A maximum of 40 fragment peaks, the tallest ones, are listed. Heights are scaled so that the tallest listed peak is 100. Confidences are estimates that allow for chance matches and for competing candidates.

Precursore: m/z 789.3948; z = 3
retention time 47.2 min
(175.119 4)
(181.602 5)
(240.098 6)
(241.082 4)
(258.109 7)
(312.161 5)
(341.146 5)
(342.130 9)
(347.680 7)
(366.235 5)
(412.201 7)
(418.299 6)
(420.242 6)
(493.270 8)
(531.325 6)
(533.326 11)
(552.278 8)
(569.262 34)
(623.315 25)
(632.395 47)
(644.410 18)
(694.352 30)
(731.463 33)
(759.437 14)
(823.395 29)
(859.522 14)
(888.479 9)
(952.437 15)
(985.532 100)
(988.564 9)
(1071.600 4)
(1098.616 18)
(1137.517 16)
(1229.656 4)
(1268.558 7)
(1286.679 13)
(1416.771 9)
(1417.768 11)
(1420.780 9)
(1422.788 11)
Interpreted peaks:
175.119 y1
531.325 y5
644.410 y6
759.437 y7
888.479 y8
985.532 y9
493.270 y9++
1098.616 y10
1229.656 y11
1286.679 y12
552.278 b2
623.315 b3
694.352 b4
823.395 b5
952.437 b6
1137.517 b8
1268.558 b9
240.098 internal-EQ-H2O
258.109 internal-EQ
342.130 internal-PED
What it could be:
1. (tmtpro)-SC(cam)AAEEQGMLPEDLSGVIR (prob. 0.99)
Calculated mass: 2365.1578 Da; Cleavages seen: 14 of 18; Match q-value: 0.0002; Neutral mass: 2365.163 Da; Specificity: one end was not made by the enzyme; Order not shown by the fragments: S1-C2, S15-I18

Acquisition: Sample species: Mus musculus. Conditions of this sample: multiplex: pooled TMTpro-16plex channels of mixed experimental conditions. Protease: trypsin. How were the spectra acquired? On Orbitrap Eclipse, using HCD.